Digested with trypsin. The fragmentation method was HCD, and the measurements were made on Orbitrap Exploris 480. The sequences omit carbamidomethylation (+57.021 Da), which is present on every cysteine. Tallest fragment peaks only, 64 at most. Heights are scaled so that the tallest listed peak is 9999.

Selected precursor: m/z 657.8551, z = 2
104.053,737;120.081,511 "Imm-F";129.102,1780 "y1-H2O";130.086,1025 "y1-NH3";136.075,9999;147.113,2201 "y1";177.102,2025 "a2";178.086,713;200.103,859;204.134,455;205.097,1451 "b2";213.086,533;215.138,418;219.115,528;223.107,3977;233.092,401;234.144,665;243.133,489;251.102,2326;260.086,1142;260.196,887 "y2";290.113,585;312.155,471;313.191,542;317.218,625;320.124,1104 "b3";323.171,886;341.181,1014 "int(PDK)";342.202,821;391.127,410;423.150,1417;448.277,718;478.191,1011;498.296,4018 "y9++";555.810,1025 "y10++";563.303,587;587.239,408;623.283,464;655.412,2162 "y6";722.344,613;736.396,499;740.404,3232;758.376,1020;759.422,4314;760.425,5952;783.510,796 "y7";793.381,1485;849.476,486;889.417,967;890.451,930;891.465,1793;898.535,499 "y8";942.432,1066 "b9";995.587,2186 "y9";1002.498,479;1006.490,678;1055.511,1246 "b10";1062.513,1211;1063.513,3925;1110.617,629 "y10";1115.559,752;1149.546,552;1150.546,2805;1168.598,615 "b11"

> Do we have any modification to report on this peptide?
Nope.

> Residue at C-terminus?
Residue: lysine (K).

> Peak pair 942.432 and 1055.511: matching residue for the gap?
The spacing comes out at 113.079. That corresponds to leucine or isoleucine (L/I), residue mass 113.084.

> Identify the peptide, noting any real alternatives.
GFDPDKPANLLK, very high, 99%
Likely interfering peptide: YSGDMPVDTLSK, charge 2, m/z 656.81; its peaks: y2 234.144, b2 251.102, b4 423.150, y4 448.277, y5 563.303, y7 759.422, y10 1062.513, y11 1149.546